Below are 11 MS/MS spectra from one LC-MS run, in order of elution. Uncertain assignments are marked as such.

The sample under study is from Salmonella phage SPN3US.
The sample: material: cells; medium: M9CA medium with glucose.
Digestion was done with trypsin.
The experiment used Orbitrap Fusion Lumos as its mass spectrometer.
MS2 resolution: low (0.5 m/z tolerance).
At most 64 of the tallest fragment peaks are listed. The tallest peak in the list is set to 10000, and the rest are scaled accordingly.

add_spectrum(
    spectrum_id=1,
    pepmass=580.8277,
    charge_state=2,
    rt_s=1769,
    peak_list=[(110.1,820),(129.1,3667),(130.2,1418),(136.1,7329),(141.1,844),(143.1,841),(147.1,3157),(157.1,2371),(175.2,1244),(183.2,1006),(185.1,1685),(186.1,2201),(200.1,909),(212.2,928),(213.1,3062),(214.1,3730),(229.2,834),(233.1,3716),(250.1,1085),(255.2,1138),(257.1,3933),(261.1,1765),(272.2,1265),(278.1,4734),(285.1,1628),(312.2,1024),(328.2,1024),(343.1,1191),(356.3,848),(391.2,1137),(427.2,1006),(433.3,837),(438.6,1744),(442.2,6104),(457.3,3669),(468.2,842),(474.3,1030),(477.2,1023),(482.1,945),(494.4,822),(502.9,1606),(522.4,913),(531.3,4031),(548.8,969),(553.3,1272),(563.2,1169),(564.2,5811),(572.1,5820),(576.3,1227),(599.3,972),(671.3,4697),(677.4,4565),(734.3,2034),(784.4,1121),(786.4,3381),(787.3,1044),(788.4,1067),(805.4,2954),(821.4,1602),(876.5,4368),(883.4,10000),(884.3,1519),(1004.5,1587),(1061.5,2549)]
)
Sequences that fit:
1) VGGAAQTK(+57.02)IMK: fairly confident
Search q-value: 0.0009
Peak annotations:
883.4	b9
442.2	b9²⁺
572.1	parent-H2O²⁺
278.1	y2
677.4	y5
876.5	y7
531.3	y10²⁺
257.1	a4
214.1	b3
129.1	a2
147.1	y1
805.4	y6
1061.5	y10
157.1	b2
186.1	a3
261.1	y2-NH3
285.1	b4
502.9	y9²⁺
1004.5	y9
884.3	b9 M+1
576.3	y4
391.2	y3
788.4	y6-NH3
474.3	y8²⁺
328.2	a5
356.3	b5

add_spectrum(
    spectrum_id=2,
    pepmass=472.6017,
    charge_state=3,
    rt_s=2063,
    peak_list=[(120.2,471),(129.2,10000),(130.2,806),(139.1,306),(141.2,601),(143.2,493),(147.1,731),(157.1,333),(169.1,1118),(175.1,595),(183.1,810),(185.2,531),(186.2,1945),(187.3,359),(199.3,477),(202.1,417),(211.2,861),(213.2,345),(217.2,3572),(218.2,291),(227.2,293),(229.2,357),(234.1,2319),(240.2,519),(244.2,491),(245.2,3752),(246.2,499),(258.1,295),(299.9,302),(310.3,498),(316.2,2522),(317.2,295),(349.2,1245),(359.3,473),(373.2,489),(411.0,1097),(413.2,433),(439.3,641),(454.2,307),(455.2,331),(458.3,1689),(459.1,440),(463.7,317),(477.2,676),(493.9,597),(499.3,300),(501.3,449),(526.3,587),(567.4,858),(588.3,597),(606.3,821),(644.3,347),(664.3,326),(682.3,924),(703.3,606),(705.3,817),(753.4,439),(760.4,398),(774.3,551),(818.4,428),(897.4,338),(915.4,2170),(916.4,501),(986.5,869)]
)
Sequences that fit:
1) GKPFAPLVEKN(+0.98)SK: confident
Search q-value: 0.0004
Peak annotations:
129.2	y1-H2O
217.2	y2-NH3
234.1	y2
915.4	y8
186.2	b2
458.3	y8²⁺
349.2	y3
169.1	b2-NH3
411.0	y11³⁺
986.5	y9
567.4	y10²⁺
606.3	y5
705.3	y6
147.1	y1
477.2	y4
588.3	y5-H2O
493.9	y9²⁺
916.4	y8 M+1
501.3	b5
818.4	y7

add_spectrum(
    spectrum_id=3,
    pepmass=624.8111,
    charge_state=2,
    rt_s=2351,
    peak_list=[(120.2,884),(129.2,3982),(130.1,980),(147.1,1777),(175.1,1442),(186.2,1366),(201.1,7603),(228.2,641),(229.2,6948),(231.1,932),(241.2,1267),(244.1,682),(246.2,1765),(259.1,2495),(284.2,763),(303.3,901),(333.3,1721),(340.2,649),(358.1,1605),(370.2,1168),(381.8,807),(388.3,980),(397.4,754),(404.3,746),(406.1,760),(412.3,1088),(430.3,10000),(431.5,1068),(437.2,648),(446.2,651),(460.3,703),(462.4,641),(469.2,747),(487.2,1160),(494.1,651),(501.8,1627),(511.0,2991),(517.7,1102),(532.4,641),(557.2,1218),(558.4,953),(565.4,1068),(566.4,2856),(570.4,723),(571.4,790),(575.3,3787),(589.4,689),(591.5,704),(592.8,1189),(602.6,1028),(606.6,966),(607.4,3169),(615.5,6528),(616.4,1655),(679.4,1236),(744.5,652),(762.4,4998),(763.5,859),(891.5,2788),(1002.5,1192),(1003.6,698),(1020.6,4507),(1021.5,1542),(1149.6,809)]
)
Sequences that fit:
1) VEQ(+0.98)EFGKPGEK: confident
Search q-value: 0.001
Peak annotations:
430.3	y4
201.1	a2
229.2	b2
615.5	y6
762.4	y7
1020.6	y9
129.2	y1-H2O
575.3	y10²⁺
511.0	y9²⁺
891.5	y8
259.1	y2-NH3
147.1	y1
333.3	y3
616.4	y6 M+1
501.8	y9-H2O²⁺
358.1	b3
1021.5	y9 M+1
1002.5	y9-H2O
487.2	b4
412.3	y4-H2O
558.4	y5
120.2	imm(F)
763.5	y7 M+1
1149.6	y10
381.8	y7²⁺
469.2	b4-H2O
744.5	y7-H2O
446.2	y8²⁺
340.2	b3-H2O

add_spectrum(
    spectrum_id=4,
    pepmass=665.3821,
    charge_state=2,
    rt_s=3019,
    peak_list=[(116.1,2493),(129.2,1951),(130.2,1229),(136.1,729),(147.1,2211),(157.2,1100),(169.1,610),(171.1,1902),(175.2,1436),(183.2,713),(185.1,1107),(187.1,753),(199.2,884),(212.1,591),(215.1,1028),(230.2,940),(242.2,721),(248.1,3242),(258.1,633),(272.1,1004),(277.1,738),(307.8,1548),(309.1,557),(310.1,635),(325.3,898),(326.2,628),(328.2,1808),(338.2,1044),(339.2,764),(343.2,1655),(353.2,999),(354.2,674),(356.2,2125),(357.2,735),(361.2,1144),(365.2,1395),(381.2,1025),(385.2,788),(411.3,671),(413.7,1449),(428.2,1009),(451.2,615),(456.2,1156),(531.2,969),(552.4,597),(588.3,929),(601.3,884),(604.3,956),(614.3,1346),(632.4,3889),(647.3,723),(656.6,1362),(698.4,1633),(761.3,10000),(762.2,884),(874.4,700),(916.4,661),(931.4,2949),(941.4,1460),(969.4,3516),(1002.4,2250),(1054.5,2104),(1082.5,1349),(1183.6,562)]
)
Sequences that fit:
1) RGFAVTPPE(+14.02)LTK: fairly confident
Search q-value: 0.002
Peak annotations:
632.4	b6
969.4	y9
248.1	y2
147.1	y1
129.2	a1 or y1-H2O
343.2	b3-H2O
698.4	y6
365.2	b7²⁺
656.6	parent-H2O²⁺
1082.5	b10
614.3	b6-H2O
361.2	b3 or y3
531.2	b5
604.3	a6
230.2	y2-H2O
601.3	y5
1183.6	b11

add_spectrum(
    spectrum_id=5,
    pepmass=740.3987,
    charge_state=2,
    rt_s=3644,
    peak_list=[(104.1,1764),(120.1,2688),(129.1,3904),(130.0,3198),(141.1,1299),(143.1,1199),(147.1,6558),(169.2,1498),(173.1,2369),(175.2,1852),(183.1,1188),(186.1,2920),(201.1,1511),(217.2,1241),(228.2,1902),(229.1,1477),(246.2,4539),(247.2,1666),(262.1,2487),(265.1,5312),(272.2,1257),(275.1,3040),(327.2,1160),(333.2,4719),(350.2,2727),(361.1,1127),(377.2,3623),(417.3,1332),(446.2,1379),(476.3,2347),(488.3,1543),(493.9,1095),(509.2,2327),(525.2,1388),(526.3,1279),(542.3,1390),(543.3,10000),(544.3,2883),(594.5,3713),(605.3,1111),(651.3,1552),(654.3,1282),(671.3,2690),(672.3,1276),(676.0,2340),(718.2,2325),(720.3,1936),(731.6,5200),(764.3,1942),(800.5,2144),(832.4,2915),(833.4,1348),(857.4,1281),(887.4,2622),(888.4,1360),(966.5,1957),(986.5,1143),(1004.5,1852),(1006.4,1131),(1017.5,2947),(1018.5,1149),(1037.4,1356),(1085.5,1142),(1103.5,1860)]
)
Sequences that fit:
1) EYGIK(+57.02)NLEVMVK: fairly confident
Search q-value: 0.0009
Peak annotations:
147.1	y1
265.1	a2
731.6	parent-H2O²⁺
246.2	y2
129.1	y1-H2O
594.5	y10²⁺
377.2	y3
275.1	b2-H2O
1017.5	y8
832.4	y7
350.2	b3
476.3	y4
676.0	y11²⁺
509.2	y8²⁺
228.2	y2-H2O
1103.5	b9
1004.5	b8
104.1	imm(M)
833.4	y7 M+1
857.4	b7-H2O
1018.5	y8 M+1
986.5	b8-H2O
1085.5	b9-H2O
605.3	y5

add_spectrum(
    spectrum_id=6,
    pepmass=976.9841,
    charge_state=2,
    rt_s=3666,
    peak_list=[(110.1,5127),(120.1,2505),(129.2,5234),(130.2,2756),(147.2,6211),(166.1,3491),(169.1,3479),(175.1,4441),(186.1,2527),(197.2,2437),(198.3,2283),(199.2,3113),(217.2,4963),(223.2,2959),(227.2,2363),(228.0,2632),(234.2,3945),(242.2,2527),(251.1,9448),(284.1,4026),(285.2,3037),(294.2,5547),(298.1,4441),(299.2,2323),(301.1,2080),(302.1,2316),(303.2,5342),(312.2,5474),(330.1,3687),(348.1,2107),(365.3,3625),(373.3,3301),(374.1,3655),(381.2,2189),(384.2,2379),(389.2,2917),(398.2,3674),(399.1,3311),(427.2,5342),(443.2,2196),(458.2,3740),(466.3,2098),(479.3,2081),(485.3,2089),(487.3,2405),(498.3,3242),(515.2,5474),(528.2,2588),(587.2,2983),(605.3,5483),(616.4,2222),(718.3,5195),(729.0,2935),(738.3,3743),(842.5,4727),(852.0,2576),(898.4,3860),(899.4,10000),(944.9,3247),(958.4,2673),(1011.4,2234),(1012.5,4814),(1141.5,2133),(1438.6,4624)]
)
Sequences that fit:
1) DTINAPAEELGPEQ(+0.98)LAQR: confident
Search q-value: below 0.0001
Peak annotations:
899.4	y8
312.2	b3-H2O
515.2	b5
303.2	y2
427.2	b4-NH3
217.2	b2
1012.5	y9
842.5	y7
1438.6	y13
175.1	y1
330.1	b3
374.1	y3
487.3	y4
302.1	a3
616.4	y5
1141.5	y10

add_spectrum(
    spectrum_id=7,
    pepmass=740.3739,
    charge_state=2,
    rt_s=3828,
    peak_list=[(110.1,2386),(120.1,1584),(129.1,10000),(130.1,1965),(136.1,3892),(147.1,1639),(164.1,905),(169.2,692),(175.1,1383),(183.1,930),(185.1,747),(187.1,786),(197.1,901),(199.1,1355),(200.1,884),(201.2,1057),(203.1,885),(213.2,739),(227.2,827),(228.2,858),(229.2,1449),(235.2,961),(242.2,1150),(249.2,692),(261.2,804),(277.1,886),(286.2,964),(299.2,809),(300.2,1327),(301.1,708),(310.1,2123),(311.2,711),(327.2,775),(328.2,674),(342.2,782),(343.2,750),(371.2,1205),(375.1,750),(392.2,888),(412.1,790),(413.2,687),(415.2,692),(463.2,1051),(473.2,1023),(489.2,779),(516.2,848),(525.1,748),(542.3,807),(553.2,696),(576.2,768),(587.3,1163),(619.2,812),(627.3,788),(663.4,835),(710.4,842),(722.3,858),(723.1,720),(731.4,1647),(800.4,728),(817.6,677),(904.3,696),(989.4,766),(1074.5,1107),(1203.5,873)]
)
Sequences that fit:
1) (+26.02)-HLDALVADEDLSR: fairly confident
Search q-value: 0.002
Peak annotations:
136.1	a1
110.1	imm(H)
731.4	parent-H2O²⁺
175.1	y1
463.2	b4
473.2	y4-NH3
164.1	b1
392.2	b3
277.1	b2
1203.5	y11
619.2	y5
576.2	b5
375.1	y3
904.3	y8
249.2	a2

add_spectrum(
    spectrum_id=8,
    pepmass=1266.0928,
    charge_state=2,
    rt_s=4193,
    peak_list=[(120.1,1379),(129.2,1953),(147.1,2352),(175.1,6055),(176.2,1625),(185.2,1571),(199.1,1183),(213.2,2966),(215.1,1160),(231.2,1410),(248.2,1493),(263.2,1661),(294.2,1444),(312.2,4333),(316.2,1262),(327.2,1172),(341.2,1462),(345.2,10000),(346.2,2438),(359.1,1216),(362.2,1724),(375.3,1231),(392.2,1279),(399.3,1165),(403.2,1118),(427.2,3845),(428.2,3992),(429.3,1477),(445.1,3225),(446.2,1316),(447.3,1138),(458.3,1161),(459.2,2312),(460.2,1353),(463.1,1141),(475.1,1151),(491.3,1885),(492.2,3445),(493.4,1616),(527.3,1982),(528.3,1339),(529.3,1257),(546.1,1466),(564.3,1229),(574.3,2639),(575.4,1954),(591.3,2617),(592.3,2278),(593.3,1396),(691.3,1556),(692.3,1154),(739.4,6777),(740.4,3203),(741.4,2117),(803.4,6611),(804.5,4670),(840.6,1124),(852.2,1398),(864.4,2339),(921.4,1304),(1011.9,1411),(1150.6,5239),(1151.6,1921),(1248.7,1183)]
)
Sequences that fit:
1) ETVDFVDNYDGTEKIPDVM(+15.99)PTK as its M+2 isotope: leaning
2) ETVDFVDN(+0.98)YDGTEKIPDVM(+15.99)PTK as its M+1 isotope: doubtful
Peak annotations under the best match:
345.2	y3
803.4	y7
312.2	b3-H2O
427.2	b4-H2O
492.2	y4
445.1	b4
213.2	b2-H2O
574.3	b5-H2O or y5-NH3
591.3	y5
147.1	y1
691.3	b6
248.2	y2
231.2	b2 or y2-NH3
120.1	imm(F)
446.2	b4 M+1
564.3	a5
327.2	y3-H2O

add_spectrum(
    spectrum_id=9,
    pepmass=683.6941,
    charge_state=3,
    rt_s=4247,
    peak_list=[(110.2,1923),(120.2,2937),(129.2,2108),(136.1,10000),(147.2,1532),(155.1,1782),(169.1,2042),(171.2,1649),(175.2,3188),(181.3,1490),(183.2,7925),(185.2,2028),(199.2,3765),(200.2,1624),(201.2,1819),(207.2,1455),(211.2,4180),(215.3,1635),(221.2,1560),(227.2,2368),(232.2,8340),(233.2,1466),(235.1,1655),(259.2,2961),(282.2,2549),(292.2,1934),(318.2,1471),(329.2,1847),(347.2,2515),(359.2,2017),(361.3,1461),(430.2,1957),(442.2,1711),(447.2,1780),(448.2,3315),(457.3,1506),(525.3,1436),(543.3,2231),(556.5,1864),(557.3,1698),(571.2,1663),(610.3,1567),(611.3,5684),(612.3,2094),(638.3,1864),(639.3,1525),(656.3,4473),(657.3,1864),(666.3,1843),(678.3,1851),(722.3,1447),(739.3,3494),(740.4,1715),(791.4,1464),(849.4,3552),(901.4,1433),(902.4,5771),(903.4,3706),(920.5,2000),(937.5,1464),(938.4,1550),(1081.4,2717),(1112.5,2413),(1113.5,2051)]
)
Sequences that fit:
1) ILTEQAPIAPIYQYTN(+0.98)GR: confident
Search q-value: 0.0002
Peak annotations:
136.1	imm(Y)
232.2	y2
902.4	y7
611.3	y5
656.3	b6 or b12²⁺
199.2	a2
903.4	y7 M+1
739.3	y6
448.2	y4
175.2	y1
347.2	y3
1112.5	y9
227.2	b2
612.3	y5 M+1
1113.5	y9 M+1
430.2	y4-H2O
329.2	y3-H2O
740.4	y6 M+1
457.3	b4
937.5	b9
722.3	y6-NH3

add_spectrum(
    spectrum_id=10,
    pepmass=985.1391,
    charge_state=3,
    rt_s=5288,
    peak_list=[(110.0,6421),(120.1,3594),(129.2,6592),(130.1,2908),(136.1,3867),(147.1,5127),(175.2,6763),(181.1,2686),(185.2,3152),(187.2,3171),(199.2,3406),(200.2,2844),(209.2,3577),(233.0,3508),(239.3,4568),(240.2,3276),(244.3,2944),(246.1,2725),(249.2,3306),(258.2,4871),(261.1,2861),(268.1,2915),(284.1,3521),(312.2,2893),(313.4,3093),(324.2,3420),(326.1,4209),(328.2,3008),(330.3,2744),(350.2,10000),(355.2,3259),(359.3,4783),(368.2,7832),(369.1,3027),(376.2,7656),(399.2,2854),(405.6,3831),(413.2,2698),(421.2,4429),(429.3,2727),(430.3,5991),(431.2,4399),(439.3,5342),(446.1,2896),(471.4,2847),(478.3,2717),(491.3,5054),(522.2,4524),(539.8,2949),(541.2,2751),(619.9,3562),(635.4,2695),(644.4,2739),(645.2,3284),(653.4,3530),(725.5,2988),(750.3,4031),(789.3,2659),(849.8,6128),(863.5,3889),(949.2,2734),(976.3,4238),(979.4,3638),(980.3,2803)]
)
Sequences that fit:
1) ETHATLLDVLSEQQEQHQDLFN(+0.98)SNR: doubtful
2) ETHATLLDVLSEQ(+0.98)QEQHQDLFNSNR: doubtful
3) ETHATLLDVLSEQQEQ(+0.98)HQDLFNSNR: doubtful
4) ETHATLLDVLSEQQEQHQ(+0.98)DLFNSNR: doubtful
Peak annotations under the best match:
350.2	b3-H2O
368.2	b3
376.2	y3
175.2	y1
439.3	b4
491.3	y4
522.2	b5-H2O
421.2	b4-H2O
979.4	parent-H2O³⁺
120.1	imm(F)
653.4	b6
246.1	y4²⁺
635.4	b6-H2O

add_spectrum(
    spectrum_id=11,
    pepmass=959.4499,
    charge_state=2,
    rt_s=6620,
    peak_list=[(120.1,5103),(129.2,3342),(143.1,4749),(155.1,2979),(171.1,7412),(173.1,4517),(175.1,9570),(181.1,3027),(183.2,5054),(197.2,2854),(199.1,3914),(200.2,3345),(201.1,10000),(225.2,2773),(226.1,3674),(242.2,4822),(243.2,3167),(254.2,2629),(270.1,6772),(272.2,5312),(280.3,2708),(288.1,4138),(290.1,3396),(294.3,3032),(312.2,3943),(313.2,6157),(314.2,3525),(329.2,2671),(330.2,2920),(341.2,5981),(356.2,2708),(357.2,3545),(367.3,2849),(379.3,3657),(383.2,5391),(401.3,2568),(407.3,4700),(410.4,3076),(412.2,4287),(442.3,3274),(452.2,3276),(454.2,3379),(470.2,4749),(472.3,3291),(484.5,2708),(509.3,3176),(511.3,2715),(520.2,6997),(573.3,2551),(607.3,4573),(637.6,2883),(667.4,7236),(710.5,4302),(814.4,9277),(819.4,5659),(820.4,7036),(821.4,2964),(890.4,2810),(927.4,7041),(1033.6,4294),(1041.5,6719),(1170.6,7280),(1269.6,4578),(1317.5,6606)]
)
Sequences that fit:
1) EAAESLFENLFFSE(+14.02)DR: fairly confident
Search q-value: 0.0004
Peak annotations:
201.1	b2
175.1	y1
814.4	y6
1170.6	y9
667.4	y5
927.4	y7
520.2	y4
1041.5	y8
1317.5	y10
383.2	b4-H2O
272.2	b3
120.1	imm(F)
470.2	b5-H2O
173.1	a2
290.1	y2
254.2	b3-H2O
401.3	b4
573.3	a6